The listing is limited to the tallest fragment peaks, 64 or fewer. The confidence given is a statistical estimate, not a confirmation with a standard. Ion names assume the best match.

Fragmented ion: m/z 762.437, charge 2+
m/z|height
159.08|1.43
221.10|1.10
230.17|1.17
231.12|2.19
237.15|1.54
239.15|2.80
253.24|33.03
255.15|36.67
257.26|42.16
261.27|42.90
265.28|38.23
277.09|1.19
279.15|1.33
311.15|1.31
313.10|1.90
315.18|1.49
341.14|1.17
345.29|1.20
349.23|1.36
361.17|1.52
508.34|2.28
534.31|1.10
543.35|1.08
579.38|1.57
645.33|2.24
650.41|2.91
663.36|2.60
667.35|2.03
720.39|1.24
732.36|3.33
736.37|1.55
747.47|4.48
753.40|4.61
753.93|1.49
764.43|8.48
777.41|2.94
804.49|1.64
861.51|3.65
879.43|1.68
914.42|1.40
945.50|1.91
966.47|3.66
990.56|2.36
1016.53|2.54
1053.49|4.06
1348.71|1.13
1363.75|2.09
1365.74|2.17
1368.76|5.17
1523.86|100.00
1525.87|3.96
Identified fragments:
ion	m/z
y(2)	508.34
y(3)	579.38
y(4)	650.41
y(5)	747.47
y(6)	804.49
y(7)	861.51
y(8)	990.56
b(2)	534.31
b(3)	663.36
b(4)	720.39
b(5)	777.41
b(7)	945.50
b(8)	1016.53
precursor-NH3++	753.93
precursor	1523.86
Proposed peptide: (tmtpro)-TQEGGPAAGK(tmtpro)
Conf.: highly likely
PTMs: a TMTpro tag on the N-terminus and a TMTpro tag on K10
Elemental formula: C53[13C]14H112N14[15N]4O21
Calculated mass: 1522.8601 Da
Explained intensity: 33%

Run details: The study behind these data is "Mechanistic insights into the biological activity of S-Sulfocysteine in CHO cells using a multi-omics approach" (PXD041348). The sample originates from Cricetulus griseus. The sample: run type: fraction series; strain: CHO-K1 GS; material: cells; extract: tryptic peptides, high pH reversed-phase fraction; fraction: fraction 2. The digestion used trypsin. Which instrument? timsTOF Pro.